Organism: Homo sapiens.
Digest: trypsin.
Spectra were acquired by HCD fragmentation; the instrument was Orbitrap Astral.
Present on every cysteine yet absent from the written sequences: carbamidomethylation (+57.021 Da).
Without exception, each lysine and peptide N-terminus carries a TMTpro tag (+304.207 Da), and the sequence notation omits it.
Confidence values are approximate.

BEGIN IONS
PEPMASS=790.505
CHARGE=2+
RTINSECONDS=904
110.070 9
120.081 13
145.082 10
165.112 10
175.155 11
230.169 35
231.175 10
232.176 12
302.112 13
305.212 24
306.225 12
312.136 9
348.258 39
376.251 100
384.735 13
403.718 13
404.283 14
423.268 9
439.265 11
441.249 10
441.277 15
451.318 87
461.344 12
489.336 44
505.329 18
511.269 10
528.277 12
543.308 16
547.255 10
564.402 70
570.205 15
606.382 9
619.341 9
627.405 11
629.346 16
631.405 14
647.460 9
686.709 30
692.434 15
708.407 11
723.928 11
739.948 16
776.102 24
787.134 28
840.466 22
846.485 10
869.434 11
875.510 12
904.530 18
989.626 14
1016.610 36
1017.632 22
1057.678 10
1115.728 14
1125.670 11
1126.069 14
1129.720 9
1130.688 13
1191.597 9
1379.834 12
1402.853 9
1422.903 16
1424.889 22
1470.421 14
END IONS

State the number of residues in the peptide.
Residue count: 8.

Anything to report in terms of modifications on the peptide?
None to report.

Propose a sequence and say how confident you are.
AIWDLILK (0.90)

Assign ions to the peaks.
mz,ion
305.21,tag ion
348.26,a1
376.25,b1
451.32,y1
461.34,a2
489.34,b2
564.40,y2
1016.61,b6

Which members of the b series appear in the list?
b1, b2 and b6.

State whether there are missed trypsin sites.
No site was missed.